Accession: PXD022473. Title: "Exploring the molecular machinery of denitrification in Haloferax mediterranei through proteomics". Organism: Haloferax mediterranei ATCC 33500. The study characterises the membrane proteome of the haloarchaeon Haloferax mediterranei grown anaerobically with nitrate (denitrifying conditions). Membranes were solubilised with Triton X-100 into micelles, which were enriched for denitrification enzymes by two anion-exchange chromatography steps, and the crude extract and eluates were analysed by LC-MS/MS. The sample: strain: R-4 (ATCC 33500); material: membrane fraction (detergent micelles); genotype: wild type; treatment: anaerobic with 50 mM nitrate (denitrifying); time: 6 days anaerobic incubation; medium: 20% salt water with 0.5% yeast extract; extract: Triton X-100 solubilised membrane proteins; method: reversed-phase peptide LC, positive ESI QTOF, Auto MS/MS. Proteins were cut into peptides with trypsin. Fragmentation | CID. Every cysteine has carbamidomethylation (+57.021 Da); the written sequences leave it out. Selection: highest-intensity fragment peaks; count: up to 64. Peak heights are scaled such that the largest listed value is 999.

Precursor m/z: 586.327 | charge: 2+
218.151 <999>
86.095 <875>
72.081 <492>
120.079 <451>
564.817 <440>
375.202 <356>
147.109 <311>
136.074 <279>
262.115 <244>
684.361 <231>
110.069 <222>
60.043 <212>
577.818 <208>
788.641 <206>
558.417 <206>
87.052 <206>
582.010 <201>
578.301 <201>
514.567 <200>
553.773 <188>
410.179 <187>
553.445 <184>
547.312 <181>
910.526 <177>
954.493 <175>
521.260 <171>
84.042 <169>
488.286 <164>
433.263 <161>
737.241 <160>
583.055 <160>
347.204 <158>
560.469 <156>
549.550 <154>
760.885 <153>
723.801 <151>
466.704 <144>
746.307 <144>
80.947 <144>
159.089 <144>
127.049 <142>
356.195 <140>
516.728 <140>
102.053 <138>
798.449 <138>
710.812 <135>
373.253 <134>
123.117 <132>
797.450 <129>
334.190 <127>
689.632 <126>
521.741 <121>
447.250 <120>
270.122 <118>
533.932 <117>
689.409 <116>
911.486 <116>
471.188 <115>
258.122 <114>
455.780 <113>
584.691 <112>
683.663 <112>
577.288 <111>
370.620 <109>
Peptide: (carb)-AFLLHTIDAK (0.90)
Chemical formula: C54H86N14O15 | Calculated mass: 1170.6397 Da | Matched intensity: 37% | Protein match: ABC transporter substrate-binding protein (tppA, I3R0K5) | Precursor neutral mass: 1170.639 Da | Residues whose order the peaks leave open: A1-F2, T6-D8, A9-K10
Fragment assignments: imm. L/I at 86.10, imm. H at 110.07, imm. F at 120.08, y2+ at 218.15, b2+ at 262.12, a3+ at 347.20, b3+ at 375.20, y8-NH3++ at 447.25, y8++ at 455.78, b4+ at 488.29, y5+ at 547.31, prec-NH3++ at 577.82, y6+ at 684.36, y7+ at 797.45, y8+ at 910.53, b8+ at 954.49